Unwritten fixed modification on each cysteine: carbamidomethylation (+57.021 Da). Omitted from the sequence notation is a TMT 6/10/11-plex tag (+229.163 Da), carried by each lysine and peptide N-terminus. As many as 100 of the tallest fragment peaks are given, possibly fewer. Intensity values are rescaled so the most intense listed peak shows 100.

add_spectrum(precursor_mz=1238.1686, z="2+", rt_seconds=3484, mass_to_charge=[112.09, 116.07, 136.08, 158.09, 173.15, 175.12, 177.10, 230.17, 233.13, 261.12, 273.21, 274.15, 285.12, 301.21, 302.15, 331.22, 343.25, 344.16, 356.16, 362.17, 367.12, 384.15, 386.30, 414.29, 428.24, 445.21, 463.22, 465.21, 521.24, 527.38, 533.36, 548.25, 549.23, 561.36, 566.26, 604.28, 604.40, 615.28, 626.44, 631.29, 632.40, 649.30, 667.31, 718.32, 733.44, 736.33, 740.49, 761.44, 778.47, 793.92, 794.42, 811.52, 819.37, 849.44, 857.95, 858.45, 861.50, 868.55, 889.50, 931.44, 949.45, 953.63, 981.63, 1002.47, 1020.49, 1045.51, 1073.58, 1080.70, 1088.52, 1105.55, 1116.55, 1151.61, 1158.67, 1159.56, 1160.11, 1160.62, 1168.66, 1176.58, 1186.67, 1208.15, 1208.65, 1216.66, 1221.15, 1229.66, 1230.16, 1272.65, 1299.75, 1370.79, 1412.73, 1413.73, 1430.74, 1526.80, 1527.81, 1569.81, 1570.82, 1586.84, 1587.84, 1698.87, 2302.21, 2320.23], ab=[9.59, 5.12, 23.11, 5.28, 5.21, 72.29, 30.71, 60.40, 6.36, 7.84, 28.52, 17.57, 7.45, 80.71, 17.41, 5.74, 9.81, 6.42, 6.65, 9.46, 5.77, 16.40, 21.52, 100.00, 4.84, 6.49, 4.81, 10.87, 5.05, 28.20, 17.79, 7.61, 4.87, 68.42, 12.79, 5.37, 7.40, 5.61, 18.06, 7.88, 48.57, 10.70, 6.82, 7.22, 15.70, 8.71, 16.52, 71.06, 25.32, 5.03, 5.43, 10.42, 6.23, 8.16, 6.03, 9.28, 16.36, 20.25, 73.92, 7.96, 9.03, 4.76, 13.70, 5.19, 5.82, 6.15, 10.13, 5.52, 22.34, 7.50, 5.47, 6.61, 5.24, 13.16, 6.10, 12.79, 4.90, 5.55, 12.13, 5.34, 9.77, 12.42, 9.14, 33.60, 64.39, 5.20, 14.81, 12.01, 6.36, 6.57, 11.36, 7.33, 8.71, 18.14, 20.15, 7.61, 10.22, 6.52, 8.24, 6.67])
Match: ALFAEQPSLIAPGGNAYTNRR [99%]
Elemental formula: C107[13C]4H176N31[15N]O32; Theoretical neutral mass: 2474.3233 Da; Precursor mass error: -0.3 ppm; Share of listed intensity explained: 64%; Bond coverage: 12 of 20; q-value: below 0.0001; Source protein: C-phycocyanin beta subunit (cpcB1, P06539); Residues: 59-79; Observed mass: 2474.323 Da
Ion assignments: imm(R-NH3) (112.09), imm(Y) (136.08), y1-NH3 (158.09), y1 (175.12), intact tag (230.17), a1 (273.21), b1 (301.21), y2 (331.22), a2 (386.30), b2 (414.29), y3-NH3 (428.24), a3 (533.36), b3 (561.36), a4 (604.40), b4 (632.40), a5 (733.44), b5 (761.44), y15^2+ (793.92), y15^2+ 13C (794.42), y16-NH3^2+ (849.44), y16^2+ (857.95), y16^2+ 13C (858.45), a6 (861.50), b6 (889.50), b8 (1073.58), y10-NH3 (1088.52), y10 (1105.55), a9 (1158.67), y11-NH3 (1159.56), b9-H2O (1168.66), y11 (1176.58), b9 (1186.67), precursor-NH3^2+ (1229.66), precursor-NH3^2+ 13C (1230.16), y12-NH3 (1272.65), b10 (1299.75), b11 (1370.79), y15-NH3 (1569.81), y15-NH3 13C (1570.82), y15 (1586.84), y15 13C (1587.84)

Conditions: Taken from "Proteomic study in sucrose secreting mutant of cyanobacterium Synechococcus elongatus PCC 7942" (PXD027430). The biological material was derived from Synechococcus elongatus PCC 7942 = FACHB-805. Experimental condition: strain: PCC 7942. Protein digestion was performed with trypsin. Spectrometer: Q Exactive HF.